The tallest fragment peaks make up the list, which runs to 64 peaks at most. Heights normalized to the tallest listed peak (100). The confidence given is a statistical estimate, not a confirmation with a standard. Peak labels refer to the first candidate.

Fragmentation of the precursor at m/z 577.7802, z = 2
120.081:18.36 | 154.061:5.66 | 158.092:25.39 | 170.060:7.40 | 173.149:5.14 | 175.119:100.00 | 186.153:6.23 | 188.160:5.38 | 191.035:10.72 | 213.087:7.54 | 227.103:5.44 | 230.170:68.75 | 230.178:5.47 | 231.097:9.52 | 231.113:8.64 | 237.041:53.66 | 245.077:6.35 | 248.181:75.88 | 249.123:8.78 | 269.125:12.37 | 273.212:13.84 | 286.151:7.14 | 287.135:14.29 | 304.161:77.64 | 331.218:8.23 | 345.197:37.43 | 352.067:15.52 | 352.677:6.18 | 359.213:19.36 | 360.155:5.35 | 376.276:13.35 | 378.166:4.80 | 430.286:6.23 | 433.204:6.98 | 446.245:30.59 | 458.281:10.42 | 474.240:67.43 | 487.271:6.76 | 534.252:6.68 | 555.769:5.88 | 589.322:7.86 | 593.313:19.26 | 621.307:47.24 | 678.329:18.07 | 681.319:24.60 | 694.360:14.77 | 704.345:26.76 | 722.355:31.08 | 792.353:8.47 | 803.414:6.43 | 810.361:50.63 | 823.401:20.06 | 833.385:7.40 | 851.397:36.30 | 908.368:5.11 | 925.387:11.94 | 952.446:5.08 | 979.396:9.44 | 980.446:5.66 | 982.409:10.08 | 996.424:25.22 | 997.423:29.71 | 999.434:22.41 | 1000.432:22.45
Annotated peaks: y1 175.119, y2 304.161, y3 433.204, y4 534.252, y5 681.319, y6 810.361, b1 345.197, b2 474.240, b3 621.307, b4 722.355, b5 851.397, b6 980.446, y1-NH3 158.092, y2-H2O 286.151, y2-NH3 287.135, y6-H2O 792.353, b4-H2O 704.345, b5-H2O 833.385, a2 446.245, a3 593.313, a4 694.360, a5 823.401, a6 952.446, TE-H2O internal 213.087, TE internal 231.097, FT-H2O internal 231.113, FT internal 249.123, EFT-H2O internal 360.155, EFT internal 378.166, immonium F 120.081, whole tag 230.170
Match: (tmt)-DEFTEER, probability 99%
Calculated mass: 1153.5454 Da
Mass error: +0.4 ppm
Bond coverage: 6 of 6
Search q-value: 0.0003
Observed mass: 1153.546 Da

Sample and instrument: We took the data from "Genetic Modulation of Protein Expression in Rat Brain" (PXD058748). The analysed material came from Rattus norvegicus. Sample details: material: whole brain. The protein sample was treated with trypsin for digestion. Instrument: Orbitrap Fusion (fragmentation by HCD).